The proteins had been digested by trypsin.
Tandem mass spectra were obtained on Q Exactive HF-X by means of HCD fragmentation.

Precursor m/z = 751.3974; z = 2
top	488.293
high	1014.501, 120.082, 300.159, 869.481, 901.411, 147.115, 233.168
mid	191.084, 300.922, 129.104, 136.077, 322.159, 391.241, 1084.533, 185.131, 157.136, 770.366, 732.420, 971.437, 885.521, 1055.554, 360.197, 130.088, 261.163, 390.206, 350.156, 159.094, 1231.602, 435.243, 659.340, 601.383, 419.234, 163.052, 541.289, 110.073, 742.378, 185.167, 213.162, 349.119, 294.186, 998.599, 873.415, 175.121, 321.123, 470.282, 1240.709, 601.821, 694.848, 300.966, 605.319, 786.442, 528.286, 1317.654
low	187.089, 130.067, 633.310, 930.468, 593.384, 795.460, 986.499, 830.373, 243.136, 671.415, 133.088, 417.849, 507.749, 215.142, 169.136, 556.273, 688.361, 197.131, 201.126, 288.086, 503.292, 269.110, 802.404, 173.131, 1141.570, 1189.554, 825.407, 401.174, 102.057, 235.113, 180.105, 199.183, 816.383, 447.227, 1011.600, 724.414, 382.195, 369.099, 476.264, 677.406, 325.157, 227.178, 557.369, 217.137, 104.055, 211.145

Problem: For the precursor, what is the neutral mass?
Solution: The expression (m/z − 1.00728) × 2 evaluates to 1500.780 Da.

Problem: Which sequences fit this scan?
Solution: LADFWHMLPPFK - 0.99

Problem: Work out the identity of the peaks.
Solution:
104.055,Imm-M
110.073,Imm-H
120.082,Imm-F
129.104,y1-H2O
130.088,y1-NH3
147.115,y1
157.136,a2
159.094,Imm-W
185.131,b2
211.145,int. LP
269.110,int. HM
294.186,y2
300.159,b3
382.195,int. HML
391.241,y3
419.234,a4
435.243,y7^2
447.227,b4
470.282,y4-H2O
488.293,y4
507.749,b8^2
528.286,y8^2
556.273,b9^2
601.383,y5
601.821,y9^2
605.319,a5
633.310,b5
659.340,y10^2
694.848,y11^2
732.420,y6
742.378,prec-H2O^2
770.366,b6
869.481,y7
873.415,a7
901.411,b7
986.499,a8
1014.501,b8
1055.554,y8
1317.654,y10